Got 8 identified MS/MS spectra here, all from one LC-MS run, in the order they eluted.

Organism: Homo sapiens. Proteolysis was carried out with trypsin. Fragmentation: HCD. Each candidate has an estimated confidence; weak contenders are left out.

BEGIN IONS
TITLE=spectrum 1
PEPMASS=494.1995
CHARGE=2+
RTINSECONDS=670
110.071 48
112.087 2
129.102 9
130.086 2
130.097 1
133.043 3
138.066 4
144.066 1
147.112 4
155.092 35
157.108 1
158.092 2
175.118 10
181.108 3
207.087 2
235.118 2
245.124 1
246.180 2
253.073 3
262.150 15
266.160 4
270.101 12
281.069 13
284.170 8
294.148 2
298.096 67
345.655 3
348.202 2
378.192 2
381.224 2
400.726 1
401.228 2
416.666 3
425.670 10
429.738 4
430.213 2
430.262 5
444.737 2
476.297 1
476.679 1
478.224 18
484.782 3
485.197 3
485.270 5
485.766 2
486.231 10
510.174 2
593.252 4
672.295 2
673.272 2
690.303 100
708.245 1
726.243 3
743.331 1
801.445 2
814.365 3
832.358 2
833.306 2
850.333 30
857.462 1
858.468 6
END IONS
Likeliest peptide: HC[+57.0215]PDSESR
Match confidence: 99%
Residues whose order the peaks leave open: S5-E6
Identified fragments:
- 690.303: y6
- 298.096: b2
- 110.071: immonium H
- 850.333: y7
- 478.224: y4
- 262.150: y2
- 270.101: a2
- 175.118: y1
- 425.670: y7²⁺
- 593.252: y5
- 416.666: y7-H2O²⁺
- 485.197: p-H2O²⁺
- 726.243: b6
- 345.655: y6²⁺
- 133.043: immonium C(cam)
- 673.272: y6-NH3
- 510.174: b4
- 158.092: y1-NH3
- 833.306: y7-NH3
- 672.295: y6-H2O
- 112.087: immonium R-NH3
- 157.108: y1-H2O
- 708.245: b6-H2O
- 245.124: y2-NH3

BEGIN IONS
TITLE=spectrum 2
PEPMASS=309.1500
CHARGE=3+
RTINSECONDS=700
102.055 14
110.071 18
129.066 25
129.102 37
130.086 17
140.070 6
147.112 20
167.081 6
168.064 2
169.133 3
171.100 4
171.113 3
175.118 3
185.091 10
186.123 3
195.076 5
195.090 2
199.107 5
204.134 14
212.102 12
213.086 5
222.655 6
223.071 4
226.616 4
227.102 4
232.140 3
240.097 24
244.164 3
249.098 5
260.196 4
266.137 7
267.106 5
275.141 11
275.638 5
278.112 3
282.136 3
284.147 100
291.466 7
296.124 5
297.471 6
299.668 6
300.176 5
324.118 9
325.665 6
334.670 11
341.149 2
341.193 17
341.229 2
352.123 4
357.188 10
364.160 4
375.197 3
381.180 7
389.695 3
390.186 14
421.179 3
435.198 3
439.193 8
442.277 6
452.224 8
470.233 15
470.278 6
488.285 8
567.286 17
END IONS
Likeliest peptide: EQTPEHGK
Match confidence: 99%
Residues whose order the peaks leave open: none
Identified fragments:
- 284.147: y5²⁺
- 129.102: y1-H2O
- 240.097: b2-H2O
- 147.112: y1
- 110.071: immonium H
- 567.286: y5
- 341.193: y3
- 130.086: y1-NH3
- 470.233: y4
- 390.186: y7-NH3²⁺
- 204.134: y2
- 102.055: a1
- 334.670: y6²⁺
- 275.141: y5-H2O²⁺
- 452.224: y4-H2O
- 266.137: y7³⁺
- 325.665: y6-H2O²⁺
- 199.107: internal TP
- 267.106: internal EH
- 249.098: internal EH-H2O
- 226.616: y4-H2O²⁺
- 171.100: y3²⁺
- 364.160: internal PEH
- 227.102: internal PE
- 421.179: internal PEHG
- 186.123: y2-H2O
- 389.695: y7-H2O²⁺
- 171.113: internal TP-CO

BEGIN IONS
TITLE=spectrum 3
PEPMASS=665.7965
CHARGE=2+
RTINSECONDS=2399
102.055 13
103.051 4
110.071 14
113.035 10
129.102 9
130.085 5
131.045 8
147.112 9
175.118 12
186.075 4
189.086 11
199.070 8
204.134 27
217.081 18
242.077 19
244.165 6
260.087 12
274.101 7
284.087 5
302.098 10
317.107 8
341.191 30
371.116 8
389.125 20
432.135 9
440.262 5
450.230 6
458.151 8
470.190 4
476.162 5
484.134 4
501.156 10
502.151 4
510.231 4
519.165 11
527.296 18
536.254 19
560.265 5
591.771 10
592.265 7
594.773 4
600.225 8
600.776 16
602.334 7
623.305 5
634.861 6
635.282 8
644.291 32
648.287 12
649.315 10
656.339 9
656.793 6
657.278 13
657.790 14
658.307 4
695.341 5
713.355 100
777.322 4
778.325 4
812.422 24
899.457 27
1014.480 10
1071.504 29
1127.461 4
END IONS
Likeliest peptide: [+43.0058]-SEGDSVGESVHGK
Match confidence: 99%
Residues whose order the peaks leave open: none
Identified fragments:
- 713.355: y7
- 341.191: y3
- 1071.504: y11
- 899.457: y9
- 204.134: y2
- 812.422: y8
- 536.254: y11²⁺
- 242.077: b2-H2O
- 217.081: internal ES
- 527.296: y5
- 600.776: y12²⁺
- 110.071: immonium H
- 657.278: p-NH3²⁺
- 102.055: immonium E
- 260.087: b2
- 519.165: b5
- 189.086: internal ES-CO
- 501.156: b5-H2O
- 591.771: y12-H2O²⁺
- 302.098: internal EGD
- 1014.480: y10
- 129.102: y1-H2O
- 656.339: y6
- 147.112: y1
- 432.135: b4
- 199.070: internal ES-H2O
- 317.107: b3
- 131.045: b1
- 600.225: b6-H2O
- 274.101: internal GES
- 592.265: y12-NH3²⁺
- 656.793: p-H2O²⁺
- 450.230: y9²⁺
- 695.341: y7-H2O
- 440.262: y4
- 130.085: y1-NH3
- 284.087: internal EGD-H2O
- 103.051: a1
- 1127.461: b11

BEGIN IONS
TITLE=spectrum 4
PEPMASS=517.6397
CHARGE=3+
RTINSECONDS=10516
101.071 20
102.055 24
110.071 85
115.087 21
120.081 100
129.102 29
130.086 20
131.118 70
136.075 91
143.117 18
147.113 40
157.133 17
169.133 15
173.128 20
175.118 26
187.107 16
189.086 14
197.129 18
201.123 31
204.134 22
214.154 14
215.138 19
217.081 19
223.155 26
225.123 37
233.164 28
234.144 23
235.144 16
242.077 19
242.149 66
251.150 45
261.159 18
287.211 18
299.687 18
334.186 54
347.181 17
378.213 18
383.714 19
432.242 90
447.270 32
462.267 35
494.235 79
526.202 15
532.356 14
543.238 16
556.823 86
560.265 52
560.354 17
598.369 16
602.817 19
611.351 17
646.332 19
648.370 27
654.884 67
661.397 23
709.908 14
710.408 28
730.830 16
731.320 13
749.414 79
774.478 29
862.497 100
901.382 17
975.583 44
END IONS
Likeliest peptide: IQPVHILTSVSSLR with an M+1 precursor
Match confidence: 90%
Residues whose order the peaks leave open: I1-Q2, P3-V4, S9-V10, S11-L13
Identified fragments:
- 862.497: y8
- 556.823: y10²⁺
- 110.071: immonium H
- 749.414: y7
- 654.884: y12²⁺
- 242.149: b2
- 334.186: internal PVH
- 975.583: y9
- 225.123: b2-NH3
- 462.267: y4
- 447.270: internal PVHI
- 710.408: y13-H2O²⁺+i
- 648.370: y6
- 175.118: y1
- 661.397: internal PVHILT
- 101.071: immonium Q
- 560.354: internal PVHIL
- 709.908: y13-H2O²⁺
- 214.154: a2

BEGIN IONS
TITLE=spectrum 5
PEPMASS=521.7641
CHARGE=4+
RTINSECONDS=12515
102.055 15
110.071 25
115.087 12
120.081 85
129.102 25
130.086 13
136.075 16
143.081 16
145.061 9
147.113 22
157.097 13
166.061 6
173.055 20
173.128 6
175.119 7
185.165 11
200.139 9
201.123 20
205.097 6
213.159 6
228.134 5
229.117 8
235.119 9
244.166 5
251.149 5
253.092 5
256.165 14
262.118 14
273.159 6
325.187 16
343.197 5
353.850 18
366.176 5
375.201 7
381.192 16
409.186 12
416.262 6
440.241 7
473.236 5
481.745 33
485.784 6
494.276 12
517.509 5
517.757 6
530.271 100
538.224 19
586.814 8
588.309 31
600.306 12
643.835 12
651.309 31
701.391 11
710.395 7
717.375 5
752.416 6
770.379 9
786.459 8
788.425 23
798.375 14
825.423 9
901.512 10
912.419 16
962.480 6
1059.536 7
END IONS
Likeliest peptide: [+43.0058]-ELHDLFNLPHDRPYFK
Match confidence: 99%
Residues whose order the peaks leave open: H3-D4, R12-F15
Identified fragments:
- 530.271: y8²⁺
- 120.081: immonium F
- 481.745: y7²⁺
- 651.309: b5
- 129.102: y1-H2O
- 110.071: immonium H
- 147.113: y1
- 201.123: internal DL-CO
- 173.055: b1
- 538.224: b4
- 353.850: y8³⁺
- 325.187: internal NLP
- 912.419: b7
- 136.075: immonium Y
- 102.055: immonium E
- 262.118: internal FN
- 798.375: b6
- 130.086: y1-NH3
- 600.306: y14³⁺
- 643.835: y10²⁺
- 235.119: internal PH
- 145.061: a1
- 825.423: y6
- 770.379: a6
- 200.139: internal NL-CO
- 229.117: internal DL
- 586.814: y9²⁺
- 1059.536: y8
- 375.201: internal LFN
- 710.395: y5
- 962.480: y7
- 517.757: p-NH3⁴⁺+i
- 517.509: p-NH3⁴⁺
- 253.092: internal HD
- 473.236: y7-NH3²⁺
- 366.176: internal LHD
- 228.134: internal NL
- 717.375: y11²⁺
- 251.149: internal LH

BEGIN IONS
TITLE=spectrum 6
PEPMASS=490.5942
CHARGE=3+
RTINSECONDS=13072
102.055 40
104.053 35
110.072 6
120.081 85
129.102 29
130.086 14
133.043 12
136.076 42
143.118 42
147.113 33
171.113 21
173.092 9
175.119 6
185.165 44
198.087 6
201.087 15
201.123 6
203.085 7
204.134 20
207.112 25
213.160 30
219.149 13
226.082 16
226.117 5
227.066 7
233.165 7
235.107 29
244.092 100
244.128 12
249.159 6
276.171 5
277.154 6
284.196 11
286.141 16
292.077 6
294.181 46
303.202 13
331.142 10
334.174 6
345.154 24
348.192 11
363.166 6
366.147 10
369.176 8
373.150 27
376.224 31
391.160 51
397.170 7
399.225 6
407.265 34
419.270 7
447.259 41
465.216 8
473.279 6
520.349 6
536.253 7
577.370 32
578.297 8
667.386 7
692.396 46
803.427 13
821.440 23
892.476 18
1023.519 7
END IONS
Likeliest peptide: VIYAMAEDGLLFK
Match confidence: 99%
Residues whose order the peaks leave open: V1-I2
Identified fragments:
- 120.081: immonium F
- 692.396: y6
- 294.181: y2
- 185.165: a2
- 143.118: internal GL-CO
- 136.076: immonium Y
- 447.259: b4
- 102.055: immonium E
- 104.053: immonium M
- 407.265: y3
- 147.113: y1
- 577.370: y5
- 376.224: b3
- 213.160: b2
- 129.102: y1-H2O
- 235.107: internal YA
- 207.112: internal YA-CO
- 821.440: y7
- 171.113: internal GL
- 204.134: y3²⁺
- 892.476: y8
- 286.141: internal DGL
- 201.087: internal AE
- 130.086: y1-NH3
- 803.427: y7-H2O
- 284.196: internal GLL
- 348.192: internal IYA
- 366.147: internal YAM
- 173.092: internal AE-CO
- 578.297: b5
- 203.085: internal AM
- 1023.519: y9
- 520.349: y4
- 399.225: internal DGLL
- 277.154: y2-NH3
- 276.171: y2-H2O

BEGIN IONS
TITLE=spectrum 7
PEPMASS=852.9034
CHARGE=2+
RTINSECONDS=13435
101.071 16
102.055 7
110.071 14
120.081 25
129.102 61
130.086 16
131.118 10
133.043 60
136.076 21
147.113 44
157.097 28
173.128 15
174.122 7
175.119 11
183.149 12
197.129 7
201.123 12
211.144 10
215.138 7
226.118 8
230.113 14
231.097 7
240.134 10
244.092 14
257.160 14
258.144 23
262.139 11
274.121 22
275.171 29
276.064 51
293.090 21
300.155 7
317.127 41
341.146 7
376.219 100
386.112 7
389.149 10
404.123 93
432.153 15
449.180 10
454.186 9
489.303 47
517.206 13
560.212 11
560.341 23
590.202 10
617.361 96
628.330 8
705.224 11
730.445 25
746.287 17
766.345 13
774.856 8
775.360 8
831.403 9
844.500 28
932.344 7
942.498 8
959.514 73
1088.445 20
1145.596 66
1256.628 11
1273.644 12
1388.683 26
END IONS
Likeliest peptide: [+43.0058]-IC[+57.0215]DQWDNLGALTQK
Match confidence: 99%
Residues whose order the peaks leave open: D6-N7
Identified fragments:
- 376.219: y3
- 617.361: y6
- 404.123: internal C[+57.0215]DQ
- 959.514: y9
- 1145.596: y10
- 129.102: a1
- 133.043: immonium C(cam)
- 276.064: internal C[+57.0215]D
- 489.303: y4
- 147.113: y1
- 317.127: b2
- 275.171: y2
- 157.097: b1
- 1388.683: y12
- 730.445: y7
- 560.341: y5
- 258.144: y2-NH3
- 1088.445: b8
- 746.287: b5
- 101.071: immonium Q
- 130.086: y1-NH3
- 432.153: b3
- 230.113: internal TQ
- 244.092: internal DQ
- 257.160: y2-H2O
- 766.345: y13-NH3²⁺
- 1273.644: y11
- 1256.628: y11-NH3
- 560.212: b4
- 590.202: internal C[+57.0215]DQW
- 775.360: y13²⁺+i
- 774.856: y13²⁺
- 628.330: y11-H2O²⁺
- 215.138: internal LT
- 197.129: internal LT-H2O

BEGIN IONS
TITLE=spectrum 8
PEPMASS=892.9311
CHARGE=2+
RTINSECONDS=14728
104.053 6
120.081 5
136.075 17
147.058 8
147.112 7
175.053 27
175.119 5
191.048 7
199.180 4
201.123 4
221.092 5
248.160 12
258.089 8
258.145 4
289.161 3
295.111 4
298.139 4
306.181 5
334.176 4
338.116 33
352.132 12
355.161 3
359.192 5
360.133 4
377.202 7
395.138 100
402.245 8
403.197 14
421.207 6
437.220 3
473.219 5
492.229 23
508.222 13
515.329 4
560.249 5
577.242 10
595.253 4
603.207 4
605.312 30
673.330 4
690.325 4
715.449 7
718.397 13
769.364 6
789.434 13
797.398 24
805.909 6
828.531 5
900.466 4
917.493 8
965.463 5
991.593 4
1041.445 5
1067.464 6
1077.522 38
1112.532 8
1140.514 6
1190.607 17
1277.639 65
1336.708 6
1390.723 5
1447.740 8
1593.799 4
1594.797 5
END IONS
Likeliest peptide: [+43.0058]-MYGISLC[+57.0215]QAILDETK
Match confidence: 99%
Residues whose order the peaks leave open: none
Identified fragments:
- 395.138: b3
- 1277.639: y11
- 1077.522: y9
- 338.116: b2
- 605.312: y5
- 175.053: b1
- 797.398: y14-NH3²⁺
- 492.229: y4
- 1190.607: y10
- 136.075: immonium Y
- 508.222: b4
- 789.434: y7
- 718.397: y6
- 248.160: y2
- 577.242: b5-H2O
- 917.493: y8
- 1447.740: y13
- 147.058: a1
- 147.112: y1
- 377.202: y3
- 421.207: internal YGIS
- 1067.464: b9
- 805.909: y14²⁺
- 104.053: immonium M
- 359.192: y3-H2O
- 221.092: internal YG
- 473.219: internal LC[+57.0215]QA
- 1390.723: y12
- 201.123: internal IS
- 900.466: y8-NH3
- 360.133: internal C[+57.0215]QA
- 258.145: internal GIS
- 334.176: internal YGI
- 690.325: b6-H2O
- 595.253: b5